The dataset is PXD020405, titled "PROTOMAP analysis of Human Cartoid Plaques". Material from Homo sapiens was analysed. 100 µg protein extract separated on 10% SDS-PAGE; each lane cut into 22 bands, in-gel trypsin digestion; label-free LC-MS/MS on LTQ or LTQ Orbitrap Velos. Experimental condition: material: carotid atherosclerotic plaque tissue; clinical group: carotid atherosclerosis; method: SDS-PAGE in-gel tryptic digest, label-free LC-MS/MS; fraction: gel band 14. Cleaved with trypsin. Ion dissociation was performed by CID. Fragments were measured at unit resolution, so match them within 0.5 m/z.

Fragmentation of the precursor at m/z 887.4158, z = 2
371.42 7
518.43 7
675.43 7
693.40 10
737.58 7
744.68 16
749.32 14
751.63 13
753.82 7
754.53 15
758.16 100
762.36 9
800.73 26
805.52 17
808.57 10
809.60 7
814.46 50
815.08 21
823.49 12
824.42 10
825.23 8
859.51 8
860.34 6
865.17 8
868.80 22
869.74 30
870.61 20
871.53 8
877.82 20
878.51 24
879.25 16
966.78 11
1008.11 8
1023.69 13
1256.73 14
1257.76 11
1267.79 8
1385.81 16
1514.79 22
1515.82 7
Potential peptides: {"YSQKE(cam)DRYEEEIK": 0.30, "YSQKEDRYE(cam)EEIK": 0.20, "YSQKED(cam)RYEEEIK": 0.20, "something else": 0.30}
Measured neutral mass: 1772.817 Da
Peak assignments under the best match: y3-H2O (371.42) | y4 (518.43) | b5-H2O (675.43) | b5 (693.40) | b11²⁺ (758.16) | b6 (808.57) | b12²⁺ (814.46) | precursor-H2O²⁺ (878.51) | y7 (966.78) | b9 (1256.73) | b9 13C (1257.76) | y9 (1267.79) | b10 (1385.81) | b11 (1514.79) | b11 13C (1515.82)